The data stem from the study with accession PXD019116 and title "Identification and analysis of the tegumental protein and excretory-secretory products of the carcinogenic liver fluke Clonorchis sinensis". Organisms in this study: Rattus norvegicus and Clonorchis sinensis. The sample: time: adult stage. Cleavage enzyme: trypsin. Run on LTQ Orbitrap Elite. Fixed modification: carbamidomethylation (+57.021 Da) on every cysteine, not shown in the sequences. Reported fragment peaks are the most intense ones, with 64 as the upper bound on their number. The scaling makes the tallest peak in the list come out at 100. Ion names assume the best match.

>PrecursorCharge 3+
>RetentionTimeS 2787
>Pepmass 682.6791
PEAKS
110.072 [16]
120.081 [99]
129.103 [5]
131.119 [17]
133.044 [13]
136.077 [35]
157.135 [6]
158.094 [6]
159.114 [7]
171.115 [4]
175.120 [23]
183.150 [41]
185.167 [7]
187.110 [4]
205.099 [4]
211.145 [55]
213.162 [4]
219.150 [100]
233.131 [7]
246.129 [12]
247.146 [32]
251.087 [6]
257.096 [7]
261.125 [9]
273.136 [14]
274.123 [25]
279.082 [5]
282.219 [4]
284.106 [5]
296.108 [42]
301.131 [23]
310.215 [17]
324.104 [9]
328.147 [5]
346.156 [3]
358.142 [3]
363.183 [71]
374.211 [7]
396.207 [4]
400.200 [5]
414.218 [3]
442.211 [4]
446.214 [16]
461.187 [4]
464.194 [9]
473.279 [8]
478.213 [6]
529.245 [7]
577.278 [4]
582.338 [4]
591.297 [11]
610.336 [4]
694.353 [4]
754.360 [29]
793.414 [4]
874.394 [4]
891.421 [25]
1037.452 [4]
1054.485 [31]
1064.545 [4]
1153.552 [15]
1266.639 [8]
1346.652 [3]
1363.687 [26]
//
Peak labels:
m/z 175.120: y1 +R
m/z 363.183: y3 +GM
m/z 478.213: y4 +N(+0.98)
m/z 591.297: y5 +L
m/z 754.360: y6 +Y
m/z 891.421: y7 +H
m/z 446.214: y7 2+
m/z 1054.485: y8 +Y
m/z 1153.552: y9 +V
m/z 577.278: y9 2+
m/z 1266.639: y10 +L
m/z 1363.687: y11 +P
m/z 247.146: b2 +FV
m/z 158.094: y1-NH3
m/z 346.156: y3-NH3
m/z 461.187: y4-NH3
m/z 874.394: y7-NH3
m/z 1037.452: y8-NH3
m/z 219.150: a2
m/z 183.150: int(PL-CO)
m/z 185.167: int(VL-CO)
m/z 211.145: int(PL)
m/z 213.162: int(VL)
m/z 233.131: int(YP-CO)
m/z 246.129: int(LC-CO)
m/z 261.125: int(YP)
m/z 273.136: int(YH-CO)
m/z 274.123: int(LC)
m/z 296.108: int(CY-CO)
m/z 301.131: int(YH)
m/z 310.215: int(PLV)
m/z 324.104: int(CY)
m/z 374.211: int(YPL)
m/z 400.200: int(VYH)
m/z 414.218: int(HYL)
m/z 464.194: int(YHY)
m/z 473.279: int(YPLV)
m/z 529.245: int(HYLN(+0.98))
m/z 610.336: int(PLVYH)
m/z 110.072: Imm-H
m/z 120.081: Imm-F
m/z 133.044: Imm-C(cam)
m/z 136.077: Imm-Y
Candidate sequences: {"FVLCYPLVYHYLN(+0.98)GMR": "99%"}
Chemical formula: C97H140N22O23S2; Monoisotopic mass: 2044.9903 Da; Error: +12.3 ppm; Intensity explained: 89%; Source protein: Succinate dehydrogenase (Ubiquinone) cytochrome b subunit (CLF_105910, G7YEE0); Residues: 144-159; Taxon: Clonorchis sinensis; Residues the ladder does not order: F1-V2, L3-Y5, G14-M15